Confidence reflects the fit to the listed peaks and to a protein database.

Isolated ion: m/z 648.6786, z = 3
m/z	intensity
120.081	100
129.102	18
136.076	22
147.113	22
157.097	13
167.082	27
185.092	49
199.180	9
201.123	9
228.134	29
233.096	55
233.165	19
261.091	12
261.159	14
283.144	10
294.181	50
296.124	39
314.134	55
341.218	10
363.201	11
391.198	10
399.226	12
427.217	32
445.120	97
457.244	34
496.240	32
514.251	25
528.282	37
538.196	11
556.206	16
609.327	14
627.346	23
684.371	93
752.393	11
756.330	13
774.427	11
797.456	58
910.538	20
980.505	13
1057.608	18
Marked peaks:
  147.113 y1
  294.181 y2
  457.244 y3
  528.282 y4
  627.346 y5
  684.371 y6
  797.456 y7
  910.538 y8
  1057.608 y9
  261.091 b2
  129.102 y1-H2O
  556.206 b5-H2O
  756.330 b7-H2O
  233.096 a2
  157.097 internal GV
  167.082 internal PS-H2O
  185.092 internal PS
  201.123 internal IS
  228.134 internal GVA
  233.165 internal IF-CO
  261.159 internal IF
  296.124 internal PSE-H2O
  314.134 internal PSE
  341.218 internal LGVA
  391.198 internal GVAY
  427.217 internal PSEI
  514.251 internal PSEIS
  120.081 imm F
  136.076 imm Y
Match: EMPSEISIFLLGVAYFK - 99%
Mods: none
Elemental formula: C93H142N18O25S
Theoretical neutral mass: 1943.0114 Da
Precursor error: +1.3 ppm
Share of listed intensity explained: 80%
Backbone bonds with an ion: 10 of 16
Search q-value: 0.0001
Source protein: Pigment epithelium-derived factor (SERPINF1, Q95121)
Species: Bos taurus
Neutral mass: 1943.014 Da

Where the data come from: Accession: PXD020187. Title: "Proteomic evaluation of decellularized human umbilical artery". Source organism: Homo sapiens. Digestion of the proteins employed trypsin. For these measurements the instrument was LTQ and fragmentation was done by HCD.